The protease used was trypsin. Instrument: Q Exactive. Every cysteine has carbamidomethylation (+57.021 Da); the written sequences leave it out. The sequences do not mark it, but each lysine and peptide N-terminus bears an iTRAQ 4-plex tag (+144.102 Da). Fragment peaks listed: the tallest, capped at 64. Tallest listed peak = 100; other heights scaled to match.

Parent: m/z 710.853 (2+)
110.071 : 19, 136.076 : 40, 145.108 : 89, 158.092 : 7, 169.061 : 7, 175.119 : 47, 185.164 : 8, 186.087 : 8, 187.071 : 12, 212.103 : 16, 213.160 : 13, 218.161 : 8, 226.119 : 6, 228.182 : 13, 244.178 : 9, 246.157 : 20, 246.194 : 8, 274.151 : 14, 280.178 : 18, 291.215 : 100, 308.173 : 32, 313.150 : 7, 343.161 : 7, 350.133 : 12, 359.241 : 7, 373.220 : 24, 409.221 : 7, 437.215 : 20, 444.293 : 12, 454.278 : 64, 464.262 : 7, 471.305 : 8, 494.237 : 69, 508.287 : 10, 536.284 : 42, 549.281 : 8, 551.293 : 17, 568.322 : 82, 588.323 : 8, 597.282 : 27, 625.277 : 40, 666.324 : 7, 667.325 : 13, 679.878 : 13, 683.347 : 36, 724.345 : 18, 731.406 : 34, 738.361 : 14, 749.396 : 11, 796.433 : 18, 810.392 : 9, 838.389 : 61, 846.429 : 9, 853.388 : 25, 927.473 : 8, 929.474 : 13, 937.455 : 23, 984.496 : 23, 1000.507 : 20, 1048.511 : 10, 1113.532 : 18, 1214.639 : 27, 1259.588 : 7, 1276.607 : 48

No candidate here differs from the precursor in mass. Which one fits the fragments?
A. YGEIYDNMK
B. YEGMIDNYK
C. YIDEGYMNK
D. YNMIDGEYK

Choice B, YEGMIDNYK. Matched ions (b and y): 5 for A, 14 for B, 4 for C and 5 for D.

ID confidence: 0.99
Annotation: 136.08 [imm(Y)], 145.11 [whole tag], 169.06 [EG-H2O internal], 187.07 [EG internal], 280.18 [a1], 291.22 [y1], 308.17 [b1], 343.16 [IDN internal], 409.22 [a2], 437.22 [b2], 454.28 [y2], 494.24 [b3], 551.29 [y3-NH3], 568.32 [y3], 597.28 [a4], 625.28 [b4], 666.32 [y4-NH3], 683.35 [y4], 738.36 [b5], 796.43 [y5], 853.39 [b6], 927.47 [y6], 984.50 [y7], 1113.53 [y8]